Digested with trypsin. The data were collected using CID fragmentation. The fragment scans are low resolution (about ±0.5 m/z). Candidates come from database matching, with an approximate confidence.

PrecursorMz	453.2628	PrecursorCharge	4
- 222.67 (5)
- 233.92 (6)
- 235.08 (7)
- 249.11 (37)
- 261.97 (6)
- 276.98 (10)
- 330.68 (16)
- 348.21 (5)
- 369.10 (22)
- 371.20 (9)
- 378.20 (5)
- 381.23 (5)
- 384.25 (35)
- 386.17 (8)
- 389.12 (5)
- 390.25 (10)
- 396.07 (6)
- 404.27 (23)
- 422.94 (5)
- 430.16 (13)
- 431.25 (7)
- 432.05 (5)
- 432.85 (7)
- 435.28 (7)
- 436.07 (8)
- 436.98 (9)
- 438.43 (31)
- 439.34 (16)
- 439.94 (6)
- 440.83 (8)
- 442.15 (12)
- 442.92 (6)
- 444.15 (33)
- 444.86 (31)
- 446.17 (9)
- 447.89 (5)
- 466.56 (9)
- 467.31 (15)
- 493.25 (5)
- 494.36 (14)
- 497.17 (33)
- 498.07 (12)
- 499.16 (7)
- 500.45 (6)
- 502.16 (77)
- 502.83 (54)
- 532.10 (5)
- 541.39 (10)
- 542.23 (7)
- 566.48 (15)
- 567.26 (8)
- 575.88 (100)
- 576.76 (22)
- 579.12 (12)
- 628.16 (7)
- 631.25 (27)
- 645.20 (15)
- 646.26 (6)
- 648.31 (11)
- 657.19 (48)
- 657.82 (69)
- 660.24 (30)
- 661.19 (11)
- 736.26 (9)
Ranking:
#1 RVIQYFATIAVTGDKK (probable, 90%)
Error: +4.0 ppm
Share of listed intensity explained: 49%
Bonds covered: 6 of 15
Order not shown by the fragments: R1-I3, T8-G13, D14-K16
Assignments:
- 222.67 (5) "?"
- 233.92 (6) "?"
- 235.08 (7) "?"
- 249.11 (37) "b4^2"
- 261.97 (6) "?"
- 276.98 (10) "?"
- 330.68 (16) "b5^2"
- 348.21 (5) "?"
- 369.10 (22) "b3"
- 371.20 (9) "?"
- 378.20 (5) "?"
- 381.23 (5) "?"
- 384.25 (35) "y11^3"
- 386.17 (8) "?"
- 389.12 (5) "?"
- 390.25 (10) "y3"
- 396.07 (6) "?"
- 404.27 (23) "b6^2"
- 422.94 (5) "?"
- 430.16 (13) "y4-NH3"
- 431.25 (7) "?"
- 432.05 (5) "?"
- 432.85 (7) "?"
- 435.28 (7) "?"
- 436.07 (8) "?"
- 436.98 (9) "?"
- 438.43 (31) "y12^3"
- 439.34 (16) "?"
- 439.94 (6) "?"
- 440.83 (8) "?"
- 442.15 (12) "?"
- 442.92 (6) "?"
- 444.15 (33) "?"
- 444.86 (31) "?"
- 446.17 (9) "?"
- 447.89 (5) "?"
- 466.56 (9) "y9^2"
- 467.31 (15) "?"
- 493.25 (5) "?"
- 494.36 (14) "?"
- 497.17 (33) "b4"
- 498.07 (12) "b4 isotope"
- 499.16 (7) "?"
- 500.45 (6) "?"
- 502.16 (77) "y10^2"
- 502.83 (54) "?"
- 532.10 (5) "?"
- 541.39 (10) "?"
- 542.23 (7) "?"
- 566.48 (15) "?"
- 567.26 (8) "?"
- 575.88 (100) "y11^2"
- 576.76 (22) "?"
- 579.12 (12) "?"
- 628.16 (7) "?"
- 631.25 (27) "?"
- 645.20 (15) "?"
- 646.26 (6) "?"
- 648.31 (11) "?"
- 657.19 (48) "?"
- 657.82 (69) "y12^2"
- 660.24 (30) "b5"
- 661.19 (11) "b5 isotope"
- 736.26 (9) "?"